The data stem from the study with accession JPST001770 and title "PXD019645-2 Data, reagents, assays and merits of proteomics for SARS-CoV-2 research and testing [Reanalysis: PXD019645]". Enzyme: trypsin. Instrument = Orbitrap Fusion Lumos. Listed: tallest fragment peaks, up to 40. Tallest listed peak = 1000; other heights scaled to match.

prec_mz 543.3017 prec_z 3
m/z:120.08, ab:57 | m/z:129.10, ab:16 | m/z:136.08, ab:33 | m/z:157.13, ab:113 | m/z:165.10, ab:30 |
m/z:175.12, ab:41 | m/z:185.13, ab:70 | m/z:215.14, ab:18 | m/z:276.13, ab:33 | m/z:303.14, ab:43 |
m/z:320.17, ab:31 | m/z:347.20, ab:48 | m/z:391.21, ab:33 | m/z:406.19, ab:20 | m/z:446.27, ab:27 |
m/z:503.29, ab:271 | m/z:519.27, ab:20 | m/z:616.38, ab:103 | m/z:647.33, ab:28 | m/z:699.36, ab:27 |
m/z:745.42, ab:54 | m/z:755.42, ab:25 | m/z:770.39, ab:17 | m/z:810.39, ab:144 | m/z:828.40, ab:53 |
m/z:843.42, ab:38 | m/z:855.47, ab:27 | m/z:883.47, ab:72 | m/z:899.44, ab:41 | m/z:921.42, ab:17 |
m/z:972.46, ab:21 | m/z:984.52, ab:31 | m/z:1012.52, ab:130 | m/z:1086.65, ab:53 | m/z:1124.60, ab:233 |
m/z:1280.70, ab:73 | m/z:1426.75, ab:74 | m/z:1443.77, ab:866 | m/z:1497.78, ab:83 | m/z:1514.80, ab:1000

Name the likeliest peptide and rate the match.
{"IAYRPPGQELGVATR": "very strong"}

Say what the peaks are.
y14 1514.80, y13 1443.77, y5 503.29, y11 1124.60, b9 1012.52, a2 157.13, y6 616.38, y14-NH3 1497.78, y13-NH3 1426.75, y12 1280.70, b8 883.47, b2 185.13, y7 745.42, y3 347.20, y1 175.12, internal-AYR 391.21, immonium Y 136.08, internal-YR 320.17, a9 984.52, y3-H2O++ 165.10, y8-H2O 855.47, y4 446.27, b7 755.42

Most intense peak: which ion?
The signal at m/z 1514.80 corresponds to y14, namely the last 14 residues (AYRPPGQELGVATR), charge 1+.